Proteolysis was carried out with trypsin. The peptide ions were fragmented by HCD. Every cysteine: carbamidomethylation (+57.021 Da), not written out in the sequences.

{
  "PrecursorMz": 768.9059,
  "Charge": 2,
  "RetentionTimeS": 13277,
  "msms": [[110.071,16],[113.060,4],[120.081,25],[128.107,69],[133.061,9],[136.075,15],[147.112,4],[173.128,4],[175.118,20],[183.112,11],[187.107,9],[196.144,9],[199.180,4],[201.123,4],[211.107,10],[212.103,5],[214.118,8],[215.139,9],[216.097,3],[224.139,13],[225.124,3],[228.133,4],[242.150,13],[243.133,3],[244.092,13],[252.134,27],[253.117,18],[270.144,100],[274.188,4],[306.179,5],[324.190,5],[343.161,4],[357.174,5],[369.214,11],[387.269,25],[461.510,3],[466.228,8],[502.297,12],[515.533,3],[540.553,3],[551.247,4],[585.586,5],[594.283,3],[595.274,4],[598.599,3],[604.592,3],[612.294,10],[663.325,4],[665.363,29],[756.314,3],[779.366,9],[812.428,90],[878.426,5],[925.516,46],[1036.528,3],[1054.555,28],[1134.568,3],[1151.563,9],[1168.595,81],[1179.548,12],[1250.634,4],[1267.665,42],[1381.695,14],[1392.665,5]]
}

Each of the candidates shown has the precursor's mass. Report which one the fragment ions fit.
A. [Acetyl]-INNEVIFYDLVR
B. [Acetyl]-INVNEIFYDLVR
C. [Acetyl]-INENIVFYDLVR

Option: B; peptide: [Acetyl]-INVNEIFYDLVR.

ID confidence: 0.99
Assigned peaks: {"270.144": "b2", "812.428": "y6", "1168.595": "y9", "128.107": "a1", "925.516": "y7", "1267.665": "y10", "665.363": "y5", "1054.555": "y8", "252.134": "b2-H2O", "120.081": "imm(F)", "387.269": "y3", "175.118": "y1", "253.117": "b2-NH3", "136.075": "imm(Y)", "1381.695": "y11", "242.150": "a2", "244.092": "int(NE)", "502.297": "y4", "369.214": "b3", "612.294": "b5", "1151.563": "y9-NH3", "215.139": "int(EI-CO)", "214.118": "int(NV)", "466.228": "b4-NH3", "357.174": "int(NEI)", "1250.634": "y10-NH3", "343.161": "int(VNE)", "274.188": "y2", "595.274": "b5-NH3", "594.283": "b5-H2O", "243.133": "int(EI)", "225.124": "int(EI-H2O)", "216.097": "int(NE-CO)", "1036.528": "y8-H2O"}